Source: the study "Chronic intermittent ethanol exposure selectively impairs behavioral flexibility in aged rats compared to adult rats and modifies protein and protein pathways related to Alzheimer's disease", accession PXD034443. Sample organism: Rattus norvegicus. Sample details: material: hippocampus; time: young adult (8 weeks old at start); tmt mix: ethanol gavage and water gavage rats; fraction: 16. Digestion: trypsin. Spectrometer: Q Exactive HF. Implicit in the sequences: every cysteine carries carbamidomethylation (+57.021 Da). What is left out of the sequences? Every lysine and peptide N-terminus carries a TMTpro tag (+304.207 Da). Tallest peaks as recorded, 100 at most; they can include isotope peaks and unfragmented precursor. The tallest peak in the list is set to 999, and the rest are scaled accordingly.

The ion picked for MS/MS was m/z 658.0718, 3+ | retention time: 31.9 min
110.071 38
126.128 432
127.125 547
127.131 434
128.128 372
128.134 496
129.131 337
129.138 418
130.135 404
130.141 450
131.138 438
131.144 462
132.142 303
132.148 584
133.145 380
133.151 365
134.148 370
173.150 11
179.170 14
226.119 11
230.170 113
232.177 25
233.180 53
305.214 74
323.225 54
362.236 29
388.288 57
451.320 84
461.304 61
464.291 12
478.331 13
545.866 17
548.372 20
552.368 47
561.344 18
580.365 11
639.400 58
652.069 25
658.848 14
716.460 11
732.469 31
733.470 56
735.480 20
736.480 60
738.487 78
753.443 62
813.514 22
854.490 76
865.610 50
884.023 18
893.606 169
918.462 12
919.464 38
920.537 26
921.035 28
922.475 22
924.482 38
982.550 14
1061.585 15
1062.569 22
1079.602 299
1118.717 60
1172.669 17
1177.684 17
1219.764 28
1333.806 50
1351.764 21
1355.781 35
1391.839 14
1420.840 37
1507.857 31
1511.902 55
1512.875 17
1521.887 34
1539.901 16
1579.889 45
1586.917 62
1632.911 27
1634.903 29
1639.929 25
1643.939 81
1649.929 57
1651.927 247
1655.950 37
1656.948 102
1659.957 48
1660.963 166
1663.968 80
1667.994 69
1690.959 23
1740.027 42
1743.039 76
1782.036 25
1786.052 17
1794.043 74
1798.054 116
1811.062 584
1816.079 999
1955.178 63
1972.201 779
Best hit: GVKPQTNSTK (prob. 99%)
PTMs: only the fixed ones; Molecular formula: C68[13C]21H153N17[15N]6O25; Calculated mass: 1971.1935 Da; Intensity explained: 68%; Cleavages seen: 9 of 9; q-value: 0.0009; Organism: Rattus norvegicus; Cleavage: one end was not made by the enzyme; Residues whose order the peaks leave open: none
What each peak is:
* 451.32 = y1
* 552.37 = y2
* 639.40 = y3
* 753.44 = y4
* 854.49 = y5
* 982.55 = y6
* 1079.60 = y7
* 1511.90 = y8
* 362.24 = b1
* 461.30 = b2
* 893.61 = b3
* 1118.72 = b5
* 1219.76 = b6
* 1333.81 = b7
* 1420.84 = b8
* 1521.89 = b9
* 1061.59 = y7-H2O
* 1062.57 = y7-NH3
* 865.61 = a3
* 652.07 = precursor-H2O+++
* 1972.20 = precursor
* 305.21 = whole tag
* 126.13 = tag reporter
* 127.13 = tag reporter
* 127.13 = tag reporter
* 128.13 = tag reporter
* 128.13 = tag reporter
* 129.13 = tag reporter
* 129.14 = tag reporter
* 130.14 = tag reporter
* 130.14 = tag reporter
* 131.14 = tag reporter
* 131.14 = tag reporter
* 132.14 = tag reporter
* 132.15 = tag reporter
* 133.15 = tag reporter
* 133.15 = tag reporter
* 134.15 = tag reporter